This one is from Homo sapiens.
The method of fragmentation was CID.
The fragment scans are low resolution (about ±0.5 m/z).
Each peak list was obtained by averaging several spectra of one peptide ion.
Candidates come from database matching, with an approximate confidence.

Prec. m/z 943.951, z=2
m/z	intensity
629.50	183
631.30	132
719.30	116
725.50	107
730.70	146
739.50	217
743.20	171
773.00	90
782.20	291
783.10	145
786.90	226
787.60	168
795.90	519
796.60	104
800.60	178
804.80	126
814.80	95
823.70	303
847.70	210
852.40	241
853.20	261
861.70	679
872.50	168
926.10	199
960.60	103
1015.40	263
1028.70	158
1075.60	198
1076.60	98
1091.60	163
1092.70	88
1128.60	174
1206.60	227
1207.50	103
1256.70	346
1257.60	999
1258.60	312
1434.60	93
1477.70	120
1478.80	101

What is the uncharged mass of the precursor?
1885.887 Da, which is the difference m/z − 1.00728 multiplied by 2.

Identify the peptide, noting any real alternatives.
SAEDLDKLRNDGYLMF
Reliability: high
Next best: -

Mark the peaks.
- 631.30: b6
- 739.50: b13²⁺
- 743.20: y12²⁺
- 795.90: b14²⁺
- 800.60: y13²⁺
- 861.70: b15²⁺
- 872.50: b8
- 1015.40: y8
- 1028.70: b9
- 1128.60: y9
- 1256.70: y10
- 1257.60: b11
- 1258.60: b11 isotope
- 1477.70: b13
- 1478.80: b13 isotope

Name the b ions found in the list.
b6, b8, b9, b11, b13, b14 and b15.

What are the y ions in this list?
y8, y9, y10, y12 and y13.

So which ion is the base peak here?
That peak, m/z 1257.60, is b11: the first 11 residues (SAEDLDKLRND), charge 1+.